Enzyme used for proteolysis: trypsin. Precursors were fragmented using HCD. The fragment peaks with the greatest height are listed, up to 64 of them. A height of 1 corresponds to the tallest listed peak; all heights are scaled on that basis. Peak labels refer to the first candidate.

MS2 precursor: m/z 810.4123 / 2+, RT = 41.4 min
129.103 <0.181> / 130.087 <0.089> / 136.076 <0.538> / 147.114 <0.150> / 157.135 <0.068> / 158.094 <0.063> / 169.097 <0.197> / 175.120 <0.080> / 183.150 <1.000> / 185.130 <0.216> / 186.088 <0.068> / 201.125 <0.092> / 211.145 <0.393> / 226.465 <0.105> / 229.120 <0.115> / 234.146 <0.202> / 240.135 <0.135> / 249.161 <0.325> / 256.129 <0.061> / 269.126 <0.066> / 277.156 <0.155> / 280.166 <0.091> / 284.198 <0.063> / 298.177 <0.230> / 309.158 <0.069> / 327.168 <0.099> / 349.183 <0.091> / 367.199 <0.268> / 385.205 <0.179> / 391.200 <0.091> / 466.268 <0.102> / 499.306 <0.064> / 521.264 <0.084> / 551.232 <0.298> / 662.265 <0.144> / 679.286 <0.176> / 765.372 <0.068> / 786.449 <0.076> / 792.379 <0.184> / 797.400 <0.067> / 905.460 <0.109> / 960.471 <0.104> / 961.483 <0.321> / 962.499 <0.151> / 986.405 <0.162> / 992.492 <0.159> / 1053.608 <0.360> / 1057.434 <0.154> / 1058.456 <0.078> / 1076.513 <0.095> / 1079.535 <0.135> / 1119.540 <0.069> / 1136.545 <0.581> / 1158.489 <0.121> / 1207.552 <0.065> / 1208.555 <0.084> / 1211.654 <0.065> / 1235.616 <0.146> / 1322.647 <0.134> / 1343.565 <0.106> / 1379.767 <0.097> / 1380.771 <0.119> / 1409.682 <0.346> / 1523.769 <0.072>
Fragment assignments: y1-H2O (129.103), y1-NH3 (130.087), y1 (147.114), a2 (183.150), internal-LS (201.125), b2 (211.145), y2 (234.146), b3-H2O (280.166), b3 (298.177), b4-H2O (367.199), b4 (385.205), b5-H2O (466.268), y5 (551.232), y6-NH3 (662.265), y6 (679.286), y7 (792.379), y8 (905.460), y9 (992.492), y11 (1136.545), y12 (1235.616), y13 (1322.647), y14 (1409.682)
Sequences that fit: {"PLSSVGSSLLQSDDSK": "99%"}
Mods: none
Precursor error: +3.1 ppm
Cleavages seen: 11 of 15
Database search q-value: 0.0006
Stretches of unproven order: P1-L2, G6-S7, S12-D14